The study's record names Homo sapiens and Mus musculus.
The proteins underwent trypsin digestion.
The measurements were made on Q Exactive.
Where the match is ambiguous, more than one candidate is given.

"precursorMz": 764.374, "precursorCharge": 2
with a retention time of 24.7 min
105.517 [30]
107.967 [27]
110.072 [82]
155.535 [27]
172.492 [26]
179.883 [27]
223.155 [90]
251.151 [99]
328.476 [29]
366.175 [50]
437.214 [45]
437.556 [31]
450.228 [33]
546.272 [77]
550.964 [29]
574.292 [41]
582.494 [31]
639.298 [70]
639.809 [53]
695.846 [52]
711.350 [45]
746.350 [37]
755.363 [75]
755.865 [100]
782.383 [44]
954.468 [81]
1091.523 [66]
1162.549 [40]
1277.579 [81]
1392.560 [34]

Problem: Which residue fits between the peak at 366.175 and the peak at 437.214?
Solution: Difference 71.039, in line with alanine (A) (residue mass 71.037).

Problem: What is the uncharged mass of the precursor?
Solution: 1526.733 Da, the result of (m/z minus 1.00728) times 2.

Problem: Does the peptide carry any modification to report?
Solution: Nope.

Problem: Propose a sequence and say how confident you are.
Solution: HLDAHTAAHSQSPR (almost certain)

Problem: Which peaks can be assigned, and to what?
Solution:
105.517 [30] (?)
107.967 [27] (?)
110.072 [82] (immonium H)
155.535 [27] (?)
172.492 [26] (?)
179.883 [27] (?)
223.155 [90] (a2)
251.151 [99] (b2)
328.476 [29] (?)
366.175 [50] (b3)
437.214 [45] (b4)
437.556 [31] (?)
450.228 [33] (?)
546.272 [77] (y10 2+)
550.964 [29] (?)
574.292 [41] (y5)
582.494 [31] (?)
639.298 [70] (y12 2+)
639.809 [53] (?)
695.846 [52] (y13 2+)
711.350 [45] (y6)
746.350 [37] (b7)
755.363 [75] (prec-H2O 2+)
755.865 [100] (prec-NH3 2+)
782.383 [44] (y7)
954.468 [81] (b9)
1091.523 [66] (y10)
1162.549 [40] (y11)
1277.579 [81] (y12)
1392.560 [34] (?)

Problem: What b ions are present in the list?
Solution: b2, b3, b4, b7 and b9.

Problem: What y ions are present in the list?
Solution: y5, y6, y7, y10, y11, y12 and y13.